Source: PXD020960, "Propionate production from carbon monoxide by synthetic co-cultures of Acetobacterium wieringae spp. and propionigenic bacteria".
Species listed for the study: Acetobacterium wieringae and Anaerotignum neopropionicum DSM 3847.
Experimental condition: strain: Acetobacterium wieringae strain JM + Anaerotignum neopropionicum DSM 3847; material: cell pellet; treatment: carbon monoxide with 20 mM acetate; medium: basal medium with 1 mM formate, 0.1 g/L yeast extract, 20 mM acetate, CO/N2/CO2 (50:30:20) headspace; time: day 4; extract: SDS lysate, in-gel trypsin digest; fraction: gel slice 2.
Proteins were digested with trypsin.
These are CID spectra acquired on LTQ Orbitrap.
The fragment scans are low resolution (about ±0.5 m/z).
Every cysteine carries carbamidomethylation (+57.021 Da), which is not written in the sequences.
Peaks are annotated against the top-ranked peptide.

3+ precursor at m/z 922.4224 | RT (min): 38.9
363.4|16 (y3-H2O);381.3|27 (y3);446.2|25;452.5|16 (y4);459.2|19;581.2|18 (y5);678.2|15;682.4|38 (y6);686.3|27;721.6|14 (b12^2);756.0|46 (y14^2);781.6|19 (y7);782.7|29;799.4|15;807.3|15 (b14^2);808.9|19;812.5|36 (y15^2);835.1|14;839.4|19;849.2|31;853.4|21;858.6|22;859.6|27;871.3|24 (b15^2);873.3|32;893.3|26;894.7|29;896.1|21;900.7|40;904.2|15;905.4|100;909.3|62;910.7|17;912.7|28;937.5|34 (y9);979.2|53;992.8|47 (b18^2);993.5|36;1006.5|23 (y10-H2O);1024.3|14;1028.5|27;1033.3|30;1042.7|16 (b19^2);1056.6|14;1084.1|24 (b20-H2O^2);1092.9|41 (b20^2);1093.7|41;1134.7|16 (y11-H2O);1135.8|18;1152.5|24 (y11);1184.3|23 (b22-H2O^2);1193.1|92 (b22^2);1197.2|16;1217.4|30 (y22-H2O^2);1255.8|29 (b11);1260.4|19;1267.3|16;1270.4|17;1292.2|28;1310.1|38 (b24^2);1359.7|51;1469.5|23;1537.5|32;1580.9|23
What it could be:
1) AGWVEHDAM(ox)EIWATQSGVVTEAM(ox)SK (prob. 98%)
Calculated monoisotopic mass: 2764.2473 Da; Matched intensity: 39%; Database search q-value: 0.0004; Precursor neutral mass: 2764.245 Da; Order taken from the database: A1-E10, A13-T14, G17-V18, M23-S24